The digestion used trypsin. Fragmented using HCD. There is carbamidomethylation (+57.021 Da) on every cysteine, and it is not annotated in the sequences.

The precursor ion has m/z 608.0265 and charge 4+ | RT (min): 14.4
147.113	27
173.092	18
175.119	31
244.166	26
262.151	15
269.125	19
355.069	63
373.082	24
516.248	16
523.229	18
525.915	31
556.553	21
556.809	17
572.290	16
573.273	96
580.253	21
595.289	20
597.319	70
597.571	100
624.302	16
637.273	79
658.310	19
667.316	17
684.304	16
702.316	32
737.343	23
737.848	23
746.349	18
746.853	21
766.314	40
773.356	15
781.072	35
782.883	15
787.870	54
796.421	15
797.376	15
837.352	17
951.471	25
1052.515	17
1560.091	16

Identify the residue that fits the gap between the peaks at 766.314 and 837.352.
Measured gap 71.038 versus residue mass 71.037: a match to alanine (A).

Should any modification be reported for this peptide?
Yes, this peptide has oxidation on M22.

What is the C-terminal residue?
Arginine [R].

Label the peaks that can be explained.
y1	175.119
y2	262.151
y4	523.229
y5	580.253
y6	637.273
y7	766.314
y8	837.352
b9	951.471
b10	1052.515
b11++	595.289
b13++	667.316
b15++	746.349
y6-CH4SO	573.273
y7-CH4SO	702.316
y8-CH4SO	773.356
b2-NH3	269.125
b8-NH3	797.376
b13-H2O++	658.310
b15-H2O++	737.343
b16-H2O++	787.870
int. TA	173.092
b15-H2O++ 13C	737.848
b15++ 13C	746.853

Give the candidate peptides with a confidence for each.
ERPSGSSLHTHGSTGTAEGGNM(ox)SR, confident, 99%

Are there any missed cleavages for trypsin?
No missed sites.